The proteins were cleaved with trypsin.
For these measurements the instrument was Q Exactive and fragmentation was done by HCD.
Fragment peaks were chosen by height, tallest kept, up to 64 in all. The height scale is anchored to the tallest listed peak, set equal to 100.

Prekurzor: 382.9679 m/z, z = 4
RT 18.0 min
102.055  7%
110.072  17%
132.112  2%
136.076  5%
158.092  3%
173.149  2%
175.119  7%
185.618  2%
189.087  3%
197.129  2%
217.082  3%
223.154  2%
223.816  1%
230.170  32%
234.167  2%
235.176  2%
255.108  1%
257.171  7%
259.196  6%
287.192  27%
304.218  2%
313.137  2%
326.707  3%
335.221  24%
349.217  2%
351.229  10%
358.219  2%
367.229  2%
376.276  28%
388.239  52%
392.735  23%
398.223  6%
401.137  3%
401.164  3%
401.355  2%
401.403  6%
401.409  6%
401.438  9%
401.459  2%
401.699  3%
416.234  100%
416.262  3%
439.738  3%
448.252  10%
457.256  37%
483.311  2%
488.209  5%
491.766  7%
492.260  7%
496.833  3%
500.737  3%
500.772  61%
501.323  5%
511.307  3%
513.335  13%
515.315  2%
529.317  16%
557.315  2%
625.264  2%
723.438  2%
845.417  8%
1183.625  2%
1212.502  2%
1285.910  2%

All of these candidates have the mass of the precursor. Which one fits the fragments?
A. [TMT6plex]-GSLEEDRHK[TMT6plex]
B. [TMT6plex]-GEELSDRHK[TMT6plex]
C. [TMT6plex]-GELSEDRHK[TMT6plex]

C fits best. The b and y ions that match come to 8 for A, 9 for B and 12 for C.

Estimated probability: 0.99
Ion assignments:
y1+ 376.276
y2+ 513.335
y2++ 257.171
y3++ 335.221
y3+++ 223.816
y4++ 392.735
y5++ 457.256
y6++ 500.772
y7++ 557.315
b1+ 287.192
b2+ 416.234
b3+ 529.317
y3-NH3++ 326.707
y5-H2O++ 448.252
y6-H2O++ 491.766
y6-NH3++ 492.260
b2-H2O+ 398.223
b3-H2O+ 511.307
a1+ 259.196
a2+ 388.239
a3+ 501.323
internal SE-CO 189.087
internal SE 217.082
internal SEDR 488.209
E immonium 102.055
H immonium 110.072
whole tag 230.170